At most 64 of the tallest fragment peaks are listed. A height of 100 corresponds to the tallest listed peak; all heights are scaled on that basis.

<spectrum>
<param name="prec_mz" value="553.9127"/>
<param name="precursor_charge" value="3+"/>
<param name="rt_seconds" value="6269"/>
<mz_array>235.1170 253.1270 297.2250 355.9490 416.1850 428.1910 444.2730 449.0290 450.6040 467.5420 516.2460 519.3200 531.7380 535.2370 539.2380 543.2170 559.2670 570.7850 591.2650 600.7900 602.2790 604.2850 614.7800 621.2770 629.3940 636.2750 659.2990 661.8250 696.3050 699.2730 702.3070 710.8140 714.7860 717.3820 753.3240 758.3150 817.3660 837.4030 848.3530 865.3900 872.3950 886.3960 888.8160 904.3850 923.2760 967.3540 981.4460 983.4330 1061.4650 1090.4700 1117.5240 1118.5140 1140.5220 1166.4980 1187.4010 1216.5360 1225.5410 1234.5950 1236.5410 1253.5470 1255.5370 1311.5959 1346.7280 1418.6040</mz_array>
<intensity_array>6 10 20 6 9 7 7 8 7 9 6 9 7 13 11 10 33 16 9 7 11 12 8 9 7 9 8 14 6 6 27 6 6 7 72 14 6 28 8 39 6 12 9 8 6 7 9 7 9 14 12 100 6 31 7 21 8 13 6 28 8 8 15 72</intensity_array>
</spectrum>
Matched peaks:
253.1270: y2
416.1850: y3
602.2790: y4
1117.5240: y8
559.2670: y8++
1418.6040: y10
753.3240: y11++
428.1910: b4
543.2170: b5
235.1170: y2-H2O
699.2730: y5-H2O
621.2770: internal RDWY
865.3900: internal PFRDWY
Best candidate: GPSWDPFRDWYPH
ID confidence: almost certain
Could also be: n/a
Formula: C80H98N20O20
Calculated mass: 1658.7266 Da
Precursor mass error: -6.2 ppm
Matched intensity: 32%
Protein: Heat shock protein beta-1 (HSPB1, P04792)
Taxon: Homo sapiens
Measured neutral mass: 1658.716 Da
Specificity: one end was not made by the enzyme
Residues the ladder does not order: G1-P2, P6-D9, P12-H13

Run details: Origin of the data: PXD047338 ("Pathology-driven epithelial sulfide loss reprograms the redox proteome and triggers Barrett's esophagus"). Taxon: Homo sapiens. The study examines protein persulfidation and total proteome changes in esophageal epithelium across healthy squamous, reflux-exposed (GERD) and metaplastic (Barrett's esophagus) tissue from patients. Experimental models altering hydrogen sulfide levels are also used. Sample conditions: material: esophageal biopsy. Proteolysis was carried out with trypsin. For these measurements the instrument was timsTOF Pro 2.